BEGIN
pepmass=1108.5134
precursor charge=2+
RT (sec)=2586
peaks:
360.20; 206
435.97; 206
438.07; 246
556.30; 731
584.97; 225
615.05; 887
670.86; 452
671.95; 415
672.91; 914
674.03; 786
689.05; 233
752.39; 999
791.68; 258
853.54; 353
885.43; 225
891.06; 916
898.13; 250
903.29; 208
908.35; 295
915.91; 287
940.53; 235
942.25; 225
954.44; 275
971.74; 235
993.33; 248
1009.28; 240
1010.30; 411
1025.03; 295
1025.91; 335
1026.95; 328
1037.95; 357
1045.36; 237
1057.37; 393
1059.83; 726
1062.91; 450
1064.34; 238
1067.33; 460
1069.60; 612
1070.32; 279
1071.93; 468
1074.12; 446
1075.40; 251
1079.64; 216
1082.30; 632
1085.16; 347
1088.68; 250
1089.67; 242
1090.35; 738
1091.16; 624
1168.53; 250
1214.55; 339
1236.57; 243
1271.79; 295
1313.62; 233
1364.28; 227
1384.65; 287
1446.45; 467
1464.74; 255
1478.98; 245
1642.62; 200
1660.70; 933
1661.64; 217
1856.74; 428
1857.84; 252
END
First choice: SDEAAETQAEDESTPVPVVNK
Chance of being right: 0.90
Modified residues: none; Molecular formula: C91H146N24O40; Error: -0.3 ppm; Intensity explained: 25%; Backbone bonds with an ion: 8 of 20; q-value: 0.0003; Order taken from the database: S1-Q8, E10-D11, P15-V16, P17-V18, V19-K21
Ions assigned: y3 (360.20), y5 (556.30), y7 (752.39), y8 (853.54), b9-H2O (885.43), b9 (903.29), y9 (940.53), y10 (1069.60), y12 (1313.62), y13 (1384.65), b16-H2O (1642.62), b16 (1660.70), b16 isotope (1661.64), b18 (1856.74), b18 isotope (1857.84)

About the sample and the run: Peptides were produced with trypsin as the protease. Precursor fragmentation: CID. Expect fragment mass errors of up to 0.5 m/z.